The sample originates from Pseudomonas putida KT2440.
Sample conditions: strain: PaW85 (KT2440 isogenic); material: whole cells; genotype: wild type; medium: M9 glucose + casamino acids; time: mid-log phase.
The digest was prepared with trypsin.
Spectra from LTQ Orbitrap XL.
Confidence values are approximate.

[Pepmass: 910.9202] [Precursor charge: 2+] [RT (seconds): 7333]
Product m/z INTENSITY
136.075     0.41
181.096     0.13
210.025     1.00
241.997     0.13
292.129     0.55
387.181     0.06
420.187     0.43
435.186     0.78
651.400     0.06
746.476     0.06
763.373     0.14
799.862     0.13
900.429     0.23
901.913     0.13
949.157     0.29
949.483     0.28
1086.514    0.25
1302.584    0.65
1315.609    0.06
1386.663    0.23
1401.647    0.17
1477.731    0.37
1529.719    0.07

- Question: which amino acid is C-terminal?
  Phenylalanine, written F.

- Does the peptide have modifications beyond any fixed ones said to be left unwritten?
  Yes. Modification entry: deamidation on N13.

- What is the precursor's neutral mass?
  With 1.00728 as the proton mass, (m/z − 1.00728) × 2 = 1819.826 Da.

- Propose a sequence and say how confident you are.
  YQQVTDWHTRAPN[Deamidated]GF
Est. probability: 0.95

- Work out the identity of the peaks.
  y4 = 435.186, y7 = 763.373, y8 = 900.429, y9 = 1086.514, y11 = 1302.584, y12 = 1401.647, y13 = 1529.719, b2 = 292.129, b3 = 420.187, b10 = 1315.609, b11 = 1386.663, b13 2+ = 799.862, parent-H2O 2+ = 901.913, Y immonium = 136.075

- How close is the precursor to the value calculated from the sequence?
  Error -1.1 ppm vs. calculated m/z 910.9212.